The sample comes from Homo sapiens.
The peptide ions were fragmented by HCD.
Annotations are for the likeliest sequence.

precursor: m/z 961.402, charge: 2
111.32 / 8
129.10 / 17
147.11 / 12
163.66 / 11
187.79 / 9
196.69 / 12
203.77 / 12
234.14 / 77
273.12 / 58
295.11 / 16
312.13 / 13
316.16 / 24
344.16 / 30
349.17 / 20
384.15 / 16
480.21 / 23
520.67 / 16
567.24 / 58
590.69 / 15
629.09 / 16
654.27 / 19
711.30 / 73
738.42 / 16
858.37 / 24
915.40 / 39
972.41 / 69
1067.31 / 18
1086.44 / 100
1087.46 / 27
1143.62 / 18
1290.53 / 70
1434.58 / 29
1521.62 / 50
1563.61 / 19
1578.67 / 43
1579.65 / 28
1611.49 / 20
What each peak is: 129.10 y1-H2O+ | 147.11 y1+ | 234.14 y2+ | 273.12 b3+ | 316.16 a4+ | 344.16 b4+ | 349.17 y3+ | 384.15 b5-NH3+ | 480.21 y4+ | 567.24 y5+ | 654.27 y6+ | 711.30 y7+ | 858.37 y8+ | 972.41 y10+ | 1086.44 y11+ | 1290.53 y13+ | 1434.58 y15+ | 1521.62 y16+ | 1578.67 y17+
Proposed sequence: ASNAGSGSGFNGGFGSSMDSK 0.99
Calculated monoisotopic mass: 1920.7908 Da; Matched intensity: 72%; Protein's organism: Homo sapiens